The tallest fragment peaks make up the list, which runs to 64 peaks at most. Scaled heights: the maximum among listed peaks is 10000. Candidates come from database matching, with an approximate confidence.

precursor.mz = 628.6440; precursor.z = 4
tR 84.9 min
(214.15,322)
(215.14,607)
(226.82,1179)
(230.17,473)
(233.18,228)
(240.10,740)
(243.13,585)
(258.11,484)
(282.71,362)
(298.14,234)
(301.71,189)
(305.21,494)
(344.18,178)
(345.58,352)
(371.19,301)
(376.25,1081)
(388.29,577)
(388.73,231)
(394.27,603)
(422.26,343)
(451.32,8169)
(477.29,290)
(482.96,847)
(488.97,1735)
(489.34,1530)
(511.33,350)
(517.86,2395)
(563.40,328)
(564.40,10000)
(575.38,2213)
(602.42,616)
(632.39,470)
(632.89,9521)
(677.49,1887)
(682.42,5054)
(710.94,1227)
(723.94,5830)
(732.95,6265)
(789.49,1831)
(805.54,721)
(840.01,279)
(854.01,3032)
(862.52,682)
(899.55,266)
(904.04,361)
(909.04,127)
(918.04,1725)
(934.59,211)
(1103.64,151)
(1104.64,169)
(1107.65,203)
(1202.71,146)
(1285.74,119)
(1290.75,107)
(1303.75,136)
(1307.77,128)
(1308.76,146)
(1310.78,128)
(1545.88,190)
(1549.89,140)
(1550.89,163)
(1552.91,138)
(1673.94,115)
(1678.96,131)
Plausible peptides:
- [TMTpro]-ALLK[TMTpro]DDVTLEQIIK[TMTpro]	near certain, 99%
Chemical formula: C96[13C]21H202N20[15N]6O32
Monoisotopic mass: 2510.5505 Da
Backbone bonds with an ion: 13 of 13
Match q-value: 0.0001
Neutral mass: 2510.547 Da
Residues whose order the peaks leave open: none
Peak identities: 564.40 = y2, 632.89 = b6^2, 451.32 = y1, 732.95 = b8^2, 723.94 = b8-H2O^2, 682.42 = b7^2, 854.01 = b10^2, 517.86 = b4^2, 575.38 = b5^2, 677.49 = y3, 789.49 = b9^2, 918.04 = b11^2, 489.34 = b2, 376.25 = b1, 240.10 = internal-EQ-H2O, 805.54 = y4, 602.42 = b3, 215.14 = internal-TL, 243.13 = internal-LE, 305.21 = tag ion, 258.11 = internal-EQ, 282.71 = y2^2, 371.19 = internal-LEQ, 934.59 = y5, 344.18 = internal-TLE, 909.04 = b11-H2O^2

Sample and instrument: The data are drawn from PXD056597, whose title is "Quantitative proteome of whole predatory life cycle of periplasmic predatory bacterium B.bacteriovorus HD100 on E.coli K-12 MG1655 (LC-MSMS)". Organism(s): Bdellovibrio bacteriovorus HD100. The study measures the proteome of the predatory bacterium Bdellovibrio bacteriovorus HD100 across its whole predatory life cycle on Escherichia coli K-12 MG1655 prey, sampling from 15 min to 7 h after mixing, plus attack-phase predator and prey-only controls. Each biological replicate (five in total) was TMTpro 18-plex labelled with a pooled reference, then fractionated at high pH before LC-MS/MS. Sample conditions: strain: HD100 and K-12 MG1655; material: cell pellet; genotype: wild type; medium: Ca/HEPES buffer. Cleaved with trypsin. Which instrument? Orbitrap Fusion Lumos.